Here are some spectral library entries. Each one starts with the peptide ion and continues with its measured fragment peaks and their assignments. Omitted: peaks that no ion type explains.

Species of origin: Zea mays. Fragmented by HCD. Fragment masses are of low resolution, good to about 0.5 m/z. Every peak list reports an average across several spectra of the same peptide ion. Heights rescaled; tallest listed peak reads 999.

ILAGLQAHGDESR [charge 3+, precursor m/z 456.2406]
157.06 (int. 85) y1-H2O
199.17 (int. 850) a2
262.09 (int. 397) y2
299.14 (int. 78) b6++
386.17 (int. 141) y7++
535.29 (int. 250) y10++
563.14 (int. 580) y5
564.19 (int. 84) y5 isotope
627.37 (int. 137) y12++
682.23 (int. 44) y6-H2O
700.31 (int. 999) y6
701.25 (int. 412) y6 isotope
899.31 (int. 217) y8
Est. probability: 0.99

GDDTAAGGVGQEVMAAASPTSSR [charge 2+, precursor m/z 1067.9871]
175.25 (int. 153) y1
288.14 (int. 137) b3
389.28 (int. 108) b4
442.23 (int. 111) b5-H2O
460.25 (int. 111) b5
513.29 (int. 147) b6-H2O
529.40 (int. 102) y5-H2O
531.20 (int. 177) b6
547.37 (int. 709) y5
548.29 (int. 170) y5 isotope
627.40 (int. 129) b8-H2O
634.42 (int. 538) y6
635.37 (int. 178) y6 isotope
705.48 (int. 477) y7
706.45 (int. 160) y7 isotope
726.44 (int. 240) b9-H2O
744.49 (int. 137) b9
776.57 (int. 523) y8
777.56 (int. 208) y8 isotope
829.59 (int. 101) y9-H2O or y18-H2O++
847.52 (int. 468) y9
848.51 (int. 196) y9 isotope
978.57 (int. 518) y10
979.62 (int. 256) y10 isotope
1059.20 (int. 146) precursor-H2O++
1077.65 (int. 433) y11
1078.62 (int. 179) y11 isotope
1206.65 (int. 379) y12
1207.69 (int. 256) y12 isotope
1334.71 (int. 130) y13
1335.78 (int. 118) y13 isotope
1391.75 (int. 999) y14
1392.72 (int. 624) y14 isotope
1490.85 (int. 106) y15
1491.84 (int. 110) y15 isotope
1547.87 (int. 320) y16
1548.91 (int. 141) y16 isotope
1604.94 (int. 482) y17
1605.86 (int. 309) y17 isotope
1676.01 (int. 113) y18
Est. probability: 0.99